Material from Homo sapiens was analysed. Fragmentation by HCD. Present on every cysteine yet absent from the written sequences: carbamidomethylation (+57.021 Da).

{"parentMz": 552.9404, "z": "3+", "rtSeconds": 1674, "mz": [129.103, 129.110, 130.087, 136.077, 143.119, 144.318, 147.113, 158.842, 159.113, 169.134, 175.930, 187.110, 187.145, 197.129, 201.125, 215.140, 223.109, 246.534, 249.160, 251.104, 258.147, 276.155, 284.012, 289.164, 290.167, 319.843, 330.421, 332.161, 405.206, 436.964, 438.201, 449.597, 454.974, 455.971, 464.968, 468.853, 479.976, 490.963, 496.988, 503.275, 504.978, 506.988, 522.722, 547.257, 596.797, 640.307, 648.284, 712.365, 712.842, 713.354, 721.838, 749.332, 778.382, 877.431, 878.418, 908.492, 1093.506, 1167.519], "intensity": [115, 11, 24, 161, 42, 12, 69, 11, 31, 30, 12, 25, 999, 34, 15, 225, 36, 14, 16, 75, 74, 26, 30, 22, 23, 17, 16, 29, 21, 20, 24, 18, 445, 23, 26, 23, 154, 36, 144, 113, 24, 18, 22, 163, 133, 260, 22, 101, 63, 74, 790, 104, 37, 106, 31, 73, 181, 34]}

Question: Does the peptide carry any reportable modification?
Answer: No.

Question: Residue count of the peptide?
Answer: A total of 14 residues.

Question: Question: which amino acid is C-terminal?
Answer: K = lysine.

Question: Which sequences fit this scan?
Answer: TLYSVSEKTENEEK (confidence 0.99)

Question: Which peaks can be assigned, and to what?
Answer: [(147.113, "y1"), (276.155, "y2"), (648.284, "y5"), (749.332, "y6"), (877.431, "y7"), (1093.506, "y9"), (547.257, "y9^2+"), (596.797, "y10^2+"), (640.307, "y11^2+"), (721.838, "y12^2+"), (778.382, "y13^2+"), (215.140, "b2"), (129.103, "y1-H2O"), (130.087, "y1-NH3"), (258.147, "y2-H2O"), (197.129, "b2-H2O"), (187.145, "a2"), (159.113, "int(SV-CO)"), (187.110, "int(SV)"), (223.109, "int(YS-CO)"), (251.104, "int(YS)"), (136.077, "imm Y")]

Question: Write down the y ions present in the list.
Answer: y1, y2, y5, y6, y7, y9, y10, y11, y12 and y13.

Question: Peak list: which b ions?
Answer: b2.

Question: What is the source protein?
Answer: Gamma-tubulin complex component 5 (TUBGCP5, Q96RT8), residues 513 to 526.